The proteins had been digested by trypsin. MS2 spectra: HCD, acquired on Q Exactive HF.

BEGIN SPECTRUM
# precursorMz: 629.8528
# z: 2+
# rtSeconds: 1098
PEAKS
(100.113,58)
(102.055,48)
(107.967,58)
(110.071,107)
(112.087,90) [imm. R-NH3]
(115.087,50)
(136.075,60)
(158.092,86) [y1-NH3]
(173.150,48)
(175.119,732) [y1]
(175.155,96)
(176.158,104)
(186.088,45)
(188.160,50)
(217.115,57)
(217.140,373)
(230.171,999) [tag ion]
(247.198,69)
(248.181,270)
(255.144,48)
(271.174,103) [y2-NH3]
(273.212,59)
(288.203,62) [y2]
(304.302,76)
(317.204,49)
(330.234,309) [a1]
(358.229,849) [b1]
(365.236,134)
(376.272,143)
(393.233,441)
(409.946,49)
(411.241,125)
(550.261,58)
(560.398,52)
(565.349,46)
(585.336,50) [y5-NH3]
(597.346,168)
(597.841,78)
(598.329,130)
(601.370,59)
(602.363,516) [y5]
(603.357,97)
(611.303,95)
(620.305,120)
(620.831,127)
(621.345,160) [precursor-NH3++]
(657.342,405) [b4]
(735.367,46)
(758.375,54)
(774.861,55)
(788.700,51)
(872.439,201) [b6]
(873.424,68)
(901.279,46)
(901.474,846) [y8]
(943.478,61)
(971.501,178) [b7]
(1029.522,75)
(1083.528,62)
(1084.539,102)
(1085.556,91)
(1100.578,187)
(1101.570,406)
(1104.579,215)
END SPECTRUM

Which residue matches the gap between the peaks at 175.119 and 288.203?
The spacing comes out at 113.084. That corresponds to leucine or isoleucine (L/I), residue mass 113.084.

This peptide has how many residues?
Peptide length = 9 residues.

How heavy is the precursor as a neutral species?
Subtract 1.00728 from the m/z and multiply the result by 2: 1257.691 Da.

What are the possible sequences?
(+229.16)-QPSDTNVIR (prob. 0.99)

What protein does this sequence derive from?
Tetratricopeptide repeat domain 9 (Ttc9, D3ZS76), residues 253 to 261.

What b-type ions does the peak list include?
b1, b4, b6 and b7.

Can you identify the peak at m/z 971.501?
Peak at m/z 971.501, assigned b7: the first 7 residues (QPSDTNV), charge 1+.

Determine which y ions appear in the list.
y1, y2, y5 and y8.